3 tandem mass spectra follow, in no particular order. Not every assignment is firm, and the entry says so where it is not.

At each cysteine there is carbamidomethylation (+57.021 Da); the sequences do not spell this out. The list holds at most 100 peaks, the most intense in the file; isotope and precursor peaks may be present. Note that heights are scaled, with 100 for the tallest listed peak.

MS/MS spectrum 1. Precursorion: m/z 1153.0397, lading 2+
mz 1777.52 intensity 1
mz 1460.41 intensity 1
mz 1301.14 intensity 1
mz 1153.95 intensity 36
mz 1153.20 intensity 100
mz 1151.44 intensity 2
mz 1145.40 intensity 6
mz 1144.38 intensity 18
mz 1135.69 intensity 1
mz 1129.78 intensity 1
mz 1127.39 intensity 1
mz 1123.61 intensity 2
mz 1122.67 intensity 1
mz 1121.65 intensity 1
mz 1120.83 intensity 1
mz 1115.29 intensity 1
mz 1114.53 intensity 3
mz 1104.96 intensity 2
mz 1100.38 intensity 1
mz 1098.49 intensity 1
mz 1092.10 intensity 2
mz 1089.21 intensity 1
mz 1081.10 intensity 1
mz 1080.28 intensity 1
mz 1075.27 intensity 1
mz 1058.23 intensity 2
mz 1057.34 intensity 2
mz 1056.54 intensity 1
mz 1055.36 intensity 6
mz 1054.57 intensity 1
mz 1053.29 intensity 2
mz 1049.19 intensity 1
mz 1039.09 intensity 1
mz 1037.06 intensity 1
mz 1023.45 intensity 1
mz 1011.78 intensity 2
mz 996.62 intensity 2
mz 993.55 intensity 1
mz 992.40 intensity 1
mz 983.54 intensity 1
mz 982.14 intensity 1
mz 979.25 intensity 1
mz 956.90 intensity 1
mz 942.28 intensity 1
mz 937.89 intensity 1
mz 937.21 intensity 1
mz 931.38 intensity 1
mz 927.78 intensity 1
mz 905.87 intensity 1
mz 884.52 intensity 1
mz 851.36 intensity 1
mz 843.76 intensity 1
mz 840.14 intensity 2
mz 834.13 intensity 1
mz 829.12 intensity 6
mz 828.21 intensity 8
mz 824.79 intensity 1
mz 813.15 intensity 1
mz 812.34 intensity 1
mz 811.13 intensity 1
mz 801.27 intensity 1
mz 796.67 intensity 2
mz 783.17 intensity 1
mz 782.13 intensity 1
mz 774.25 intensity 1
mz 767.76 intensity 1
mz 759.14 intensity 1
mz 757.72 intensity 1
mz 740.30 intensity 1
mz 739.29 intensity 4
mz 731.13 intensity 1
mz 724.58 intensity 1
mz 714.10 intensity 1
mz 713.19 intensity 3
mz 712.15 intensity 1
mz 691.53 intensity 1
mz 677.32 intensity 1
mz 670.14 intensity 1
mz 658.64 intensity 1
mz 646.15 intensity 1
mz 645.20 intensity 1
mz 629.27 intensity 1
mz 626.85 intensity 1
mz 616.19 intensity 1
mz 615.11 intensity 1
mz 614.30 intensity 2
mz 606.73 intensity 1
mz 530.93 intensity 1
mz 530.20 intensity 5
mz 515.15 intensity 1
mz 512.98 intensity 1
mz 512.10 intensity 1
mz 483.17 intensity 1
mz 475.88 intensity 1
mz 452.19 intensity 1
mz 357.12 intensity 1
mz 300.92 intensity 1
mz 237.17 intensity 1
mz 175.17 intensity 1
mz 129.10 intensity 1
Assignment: KANHYVN(deam)GGDFGNREDQINR [98%]
Bond coverage: 11 of 19
Protein: Large ribosomal subunit protein uL30 (RpL7, P32100)
Residues whose order the peaks leave open: K1-A2, H4-Y5, F11-R14, Q17-N19
Peak labels: 175.17 y1, 512.10 y4-H2O, 530.20 y4, 614.30 b5, 615.11 b5 iso1, 645.20 y5, 713.19 b6, 714.10 b6 iso1, 739.29 y13++, 774.25 y6, 796.67 y14++, 811.13 b7-NH3, 828.21 b7, 942.28 b9, 996.62 y17++, 1053.29 y18++, 1057.34 b10, 1144.38 precursor-H2O++

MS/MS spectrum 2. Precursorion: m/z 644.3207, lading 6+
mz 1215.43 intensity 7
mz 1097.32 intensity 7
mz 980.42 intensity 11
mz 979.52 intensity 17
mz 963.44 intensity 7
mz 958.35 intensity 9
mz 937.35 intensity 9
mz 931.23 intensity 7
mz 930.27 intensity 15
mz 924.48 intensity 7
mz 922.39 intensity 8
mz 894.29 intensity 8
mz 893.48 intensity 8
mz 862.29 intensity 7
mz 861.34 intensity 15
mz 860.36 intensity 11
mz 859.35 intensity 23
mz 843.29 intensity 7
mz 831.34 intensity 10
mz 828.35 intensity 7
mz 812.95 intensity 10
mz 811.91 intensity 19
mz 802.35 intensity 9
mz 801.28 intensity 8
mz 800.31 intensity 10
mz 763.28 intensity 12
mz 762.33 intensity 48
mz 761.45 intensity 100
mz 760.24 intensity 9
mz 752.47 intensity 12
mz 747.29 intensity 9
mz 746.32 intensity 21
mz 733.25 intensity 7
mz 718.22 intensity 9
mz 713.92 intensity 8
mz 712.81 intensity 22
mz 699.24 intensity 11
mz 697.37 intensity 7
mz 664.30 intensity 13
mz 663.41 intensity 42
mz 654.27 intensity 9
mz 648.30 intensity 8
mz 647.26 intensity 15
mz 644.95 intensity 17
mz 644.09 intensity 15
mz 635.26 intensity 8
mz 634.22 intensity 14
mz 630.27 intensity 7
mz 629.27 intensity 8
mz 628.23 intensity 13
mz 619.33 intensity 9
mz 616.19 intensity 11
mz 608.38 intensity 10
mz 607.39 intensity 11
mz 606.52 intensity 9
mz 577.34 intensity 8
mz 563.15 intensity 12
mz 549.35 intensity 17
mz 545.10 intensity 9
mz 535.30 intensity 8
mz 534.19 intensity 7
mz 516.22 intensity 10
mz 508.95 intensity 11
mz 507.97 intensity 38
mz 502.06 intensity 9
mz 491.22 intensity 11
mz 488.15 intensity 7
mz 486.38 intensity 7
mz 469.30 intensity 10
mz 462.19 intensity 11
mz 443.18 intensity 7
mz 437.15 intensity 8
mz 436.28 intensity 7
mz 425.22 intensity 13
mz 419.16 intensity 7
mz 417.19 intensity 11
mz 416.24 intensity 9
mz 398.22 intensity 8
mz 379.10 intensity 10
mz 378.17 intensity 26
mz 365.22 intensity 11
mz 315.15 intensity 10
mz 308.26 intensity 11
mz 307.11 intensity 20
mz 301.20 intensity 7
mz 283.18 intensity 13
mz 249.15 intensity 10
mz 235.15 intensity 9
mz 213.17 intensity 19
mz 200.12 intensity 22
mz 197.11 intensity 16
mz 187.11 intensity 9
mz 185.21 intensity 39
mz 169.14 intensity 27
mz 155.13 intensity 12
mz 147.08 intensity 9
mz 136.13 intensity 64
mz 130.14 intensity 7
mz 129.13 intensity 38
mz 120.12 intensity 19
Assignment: GAADFTAQVIVLNHPGQIAN(deam)GYTPVLDCHTAHIACK [90%]
Bond coverage: 21 of 35
Residues whose order the peaks leave open: G1-A3, Q8-V9, I10-A19, N20-G21, L26-D27
Peak labels: 120.12 F immonium, 129.13 b2 or y1-H2O, 136.13 Y immonium, 147.08 y1, 200.12 b3, 307.11 y2, 315.15 b4, 378.17 y3, 462.19 b5, 469.30 y8++, 491.22 y4, 535.30 a6, 549.35 y9++, 563.15 b6, 628.23 y5, 634.22 b7, 635.26 b7 iso1, 663.41 y11++, 699.24 y6, 712.81 y12++, 761.45 y13++, 800.31 y7, 811.91 y14++, 861.34 b9, 862.29 b9 iso1, 893.48 y15++, 937.35 y8, 979.52 y17++

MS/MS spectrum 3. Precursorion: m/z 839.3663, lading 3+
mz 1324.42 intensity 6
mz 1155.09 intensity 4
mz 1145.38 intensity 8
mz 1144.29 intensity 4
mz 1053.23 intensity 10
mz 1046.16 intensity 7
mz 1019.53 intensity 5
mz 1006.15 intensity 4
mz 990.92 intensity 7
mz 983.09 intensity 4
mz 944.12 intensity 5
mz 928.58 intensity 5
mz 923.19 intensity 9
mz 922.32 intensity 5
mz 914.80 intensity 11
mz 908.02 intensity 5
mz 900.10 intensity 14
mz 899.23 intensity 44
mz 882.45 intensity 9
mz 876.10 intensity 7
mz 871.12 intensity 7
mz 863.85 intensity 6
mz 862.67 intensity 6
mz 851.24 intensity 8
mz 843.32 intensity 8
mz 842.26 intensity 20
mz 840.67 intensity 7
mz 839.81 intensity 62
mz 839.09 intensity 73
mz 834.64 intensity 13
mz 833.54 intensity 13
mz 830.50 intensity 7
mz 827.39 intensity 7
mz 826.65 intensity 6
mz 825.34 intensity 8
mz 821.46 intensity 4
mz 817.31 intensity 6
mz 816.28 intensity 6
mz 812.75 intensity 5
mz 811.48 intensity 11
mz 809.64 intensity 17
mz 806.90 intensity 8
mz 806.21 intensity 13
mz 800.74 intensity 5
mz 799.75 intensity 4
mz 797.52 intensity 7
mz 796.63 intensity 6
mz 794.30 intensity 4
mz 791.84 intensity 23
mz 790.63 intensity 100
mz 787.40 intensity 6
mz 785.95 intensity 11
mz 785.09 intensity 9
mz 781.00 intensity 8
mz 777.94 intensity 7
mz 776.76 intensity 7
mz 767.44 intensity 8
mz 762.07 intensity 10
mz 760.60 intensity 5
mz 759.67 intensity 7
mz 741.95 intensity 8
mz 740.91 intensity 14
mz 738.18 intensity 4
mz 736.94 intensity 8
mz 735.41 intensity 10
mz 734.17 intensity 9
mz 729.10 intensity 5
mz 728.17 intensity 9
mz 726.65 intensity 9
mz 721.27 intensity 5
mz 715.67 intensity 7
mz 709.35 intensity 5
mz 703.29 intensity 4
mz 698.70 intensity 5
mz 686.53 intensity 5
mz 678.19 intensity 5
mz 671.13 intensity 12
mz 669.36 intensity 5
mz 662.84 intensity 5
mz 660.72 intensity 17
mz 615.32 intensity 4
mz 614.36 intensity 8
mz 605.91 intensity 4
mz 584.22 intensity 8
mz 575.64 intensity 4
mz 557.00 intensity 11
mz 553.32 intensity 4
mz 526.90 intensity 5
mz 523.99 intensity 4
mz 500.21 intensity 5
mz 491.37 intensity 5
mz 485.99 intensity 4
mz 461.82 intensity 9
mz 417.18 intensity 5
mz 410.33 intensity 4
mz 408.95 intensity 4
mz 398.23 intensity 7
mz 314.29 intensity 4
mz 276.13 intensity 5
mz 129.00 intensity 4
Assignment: SGPRPGGGAGGAMNSTNM(ox)GGGGGGGGGGGPR picked at isotope +1 [65%] / SGPRPGGGAGGAMNSTN(deam)M(ox)GGGGGGGGGGGPR [20%]
Deamidation and a 13C precursor both add about 1 Da.
Peak labels under the best match: 461.82 b12++, 500.21 y6, 557.00 y7, 584.22 b14++, 671.13 y9, 678.19 b16++, 726.65 b17-NH3++ or b17-H2O++, 728.17 y10, 729.10 y10 iso1, 735.41 b17++, 785.09 y11 or y29-H2O+++, 794.30 b10, 842.26 y12, 843.32 y12 iso1, 851.24 b11, 899.23 y13, 900.10 y13 iso1, 922.32 b12, 923.19 b22++, 1053.23 b13

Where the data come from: Organisms in this study: Drosophila melanogaster and Homo sapiens. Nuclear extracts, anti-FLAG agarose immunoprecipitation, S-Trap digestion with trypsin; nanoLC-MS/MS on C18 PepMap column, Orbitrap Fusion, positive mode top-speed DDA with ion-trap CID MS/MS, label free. The sample: strain: S2. Proteolysis was carried out with trypsin. What were the spectra measured on? Orbitrap Fusion. The fragment scans are low resolution (about ±0.5 m/z).